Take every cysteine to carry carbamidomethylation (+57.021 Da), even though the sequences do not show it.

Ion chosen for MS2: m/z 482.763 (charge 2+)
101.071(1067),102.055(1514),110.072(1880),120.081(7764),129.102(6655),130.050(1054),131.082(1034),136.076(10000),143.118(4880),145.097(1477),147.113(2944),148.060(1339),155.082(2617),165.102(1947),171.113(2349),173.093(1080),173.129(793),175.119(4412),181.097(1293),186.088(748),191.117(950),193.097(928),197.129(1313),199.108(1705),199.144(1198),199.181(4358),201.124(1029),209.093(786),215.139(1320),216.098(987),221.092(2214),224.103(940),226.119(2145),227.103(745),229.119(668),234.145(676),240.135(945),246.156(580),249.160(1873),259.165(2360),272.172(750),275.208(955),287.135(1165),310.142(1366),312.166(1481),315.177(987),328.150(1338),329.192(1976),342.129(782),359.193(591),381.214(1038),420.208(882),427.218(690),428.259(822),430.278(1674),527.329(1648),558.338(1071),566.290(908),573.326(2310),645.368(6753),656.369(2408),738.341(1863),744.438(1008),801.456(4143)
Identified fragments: {"y1": 175.12, "y2": 246.16, "y4": 430.28, "y5": 558.34, "y6": 645.37, "y7": 744.44, "y8": 801.46, "b2": 221.09, "a2": 193.10, "SQA internal": 287.14, "Q immonium": 101.07, "Y immonium": 136.08}
Plausible peptides:
1) YGVSQALAR	0.99
Modifications: none | Elemental formula: C42H69N13O13 | Protein: SWI/SNF-related matrix-associated actin-dependent regulator of chromatin subfamily A member 4 (Smarca4, Q3TKT4) | Species: Mus musculus

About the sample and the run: Origin (species): Mus musculus. The peptides result from digestion with trypsin. Analysis was carried out on Q Exactive HF.